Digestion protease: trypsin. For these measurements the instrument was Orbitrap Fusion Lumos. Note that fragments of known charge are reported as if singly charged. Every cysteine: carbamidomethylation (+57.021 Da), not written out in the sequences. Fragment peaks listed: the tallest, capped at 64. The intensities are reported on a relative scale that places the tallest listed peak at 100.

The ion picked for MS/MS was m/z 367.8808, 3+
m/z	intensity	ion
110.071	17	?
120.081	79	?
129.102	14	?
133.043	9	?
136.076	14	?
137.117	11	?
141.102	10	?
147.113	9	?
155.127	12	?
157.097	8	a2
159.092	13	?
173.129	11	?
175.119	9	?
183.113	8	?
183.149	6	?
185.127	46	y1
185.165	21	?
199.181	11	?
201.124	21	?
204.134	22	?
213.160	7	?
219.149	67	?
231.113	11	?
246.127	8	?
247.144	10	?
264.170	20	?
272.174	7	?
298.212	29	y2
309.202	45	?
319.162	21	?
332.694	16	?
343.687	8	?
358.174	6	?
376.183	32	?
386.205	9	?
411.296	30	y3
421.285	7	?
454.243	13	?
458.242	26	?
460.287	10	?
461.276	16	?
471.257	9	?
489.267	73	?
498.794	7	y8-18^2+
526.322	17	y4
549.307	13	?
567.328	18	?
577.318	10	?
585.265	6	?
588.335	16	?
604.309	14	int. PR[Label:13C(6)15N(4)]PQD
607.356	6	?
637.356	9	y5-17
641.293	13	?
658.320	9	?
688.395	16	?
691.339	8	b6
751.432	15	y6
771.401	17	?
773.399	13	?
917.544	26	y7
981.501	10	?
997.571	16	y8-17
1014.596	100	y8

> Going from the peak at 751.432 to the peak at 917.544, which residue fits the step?
The peaks are 166.112 apart, matching arginine (R) with a heavy SILAC label with residue mass 166.109.

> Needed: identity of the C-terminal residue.
That is arginine (R).

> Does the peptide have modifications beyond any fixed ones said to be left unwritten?
Yes; a heavy SILAC label on R3 and a heavy SILAC label on R9.

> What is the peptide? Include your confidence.
SPR[Label:13C(6)15N(4)]PQDLIR[Label:13C(6)15N(4)]
ID confidence: 99%